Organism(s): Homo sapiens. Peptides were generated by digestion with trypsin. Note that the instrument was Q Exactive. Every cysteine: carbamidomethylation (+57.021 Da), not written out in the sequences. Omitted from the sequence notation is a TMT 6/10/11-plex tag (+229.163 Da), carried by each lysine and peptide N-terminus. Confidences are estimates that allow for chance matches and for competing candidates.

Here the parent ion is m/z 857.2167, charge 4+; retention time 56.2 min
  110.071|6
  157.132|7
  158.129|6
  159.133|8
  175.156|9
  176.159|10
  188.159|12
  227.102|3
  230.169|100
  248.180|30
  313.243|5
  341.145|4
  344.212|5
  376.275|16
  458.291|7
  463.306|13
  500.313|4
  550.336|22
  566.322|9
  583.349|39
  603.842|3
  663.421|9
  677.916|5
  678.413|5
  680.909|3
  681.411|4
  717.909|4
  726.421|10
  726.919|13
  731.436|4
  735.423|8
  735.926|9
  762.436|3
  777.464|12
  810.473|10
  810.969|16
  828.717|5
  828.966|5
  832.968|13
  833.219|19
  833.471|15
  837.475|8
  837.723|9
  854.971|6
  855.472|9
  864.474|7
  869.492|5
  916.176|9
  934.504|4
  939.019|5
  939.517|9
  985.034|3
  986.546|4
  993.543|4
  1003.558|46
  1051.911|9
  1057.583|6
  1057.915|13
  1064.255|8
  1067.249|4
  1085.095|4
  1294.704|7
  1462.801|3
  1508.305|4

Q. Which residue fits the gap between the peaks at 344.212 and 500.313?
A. The match is arginine (R): gap 156.101, residue mass 156.101.

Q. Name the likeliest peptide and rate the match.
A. NRT[+79.9663]PAKVEDAADSATKPENLSSK
Probability correct: 99%

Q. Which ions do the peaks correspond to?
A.
- intact tag, 230.169
- int. PEN, 341.145
- b1, 344.212
- y1, 376.275
- y2, 463.306
- b2, 500.313
- y3, 550.336
- b3-H3PO4, 583.349
- b6++, 603.842
- y4, 663.421
- y8++, 680.909
- y8++ M+1, 681.411
- b9-H3PO4++, 726.421
- b9-H3PO4++ M+1, 726.919
- y9++, 731.436
- y5, 777.464
- y11++, 810.473
- y11++ M+1, 810.969
- b12-H3PO4++, 854.971
- b12-H3PO4++ M+1, 855.472
- int. PAKVED, 869.492
- y14++, 939.019
- y14++ M+1, 939.517
- y7, 1003.558

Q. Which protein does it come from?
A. Proliferation marker protein Ki-67 (MKI67, P46013), residues 399 to 421.

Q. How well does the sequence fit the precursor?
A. Since the calculated m/z is 857.2166, the error works out to +0.1 ppm.

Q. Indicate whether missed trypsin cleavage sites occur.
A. No cut occurred after R2 and K6, so the count is 2.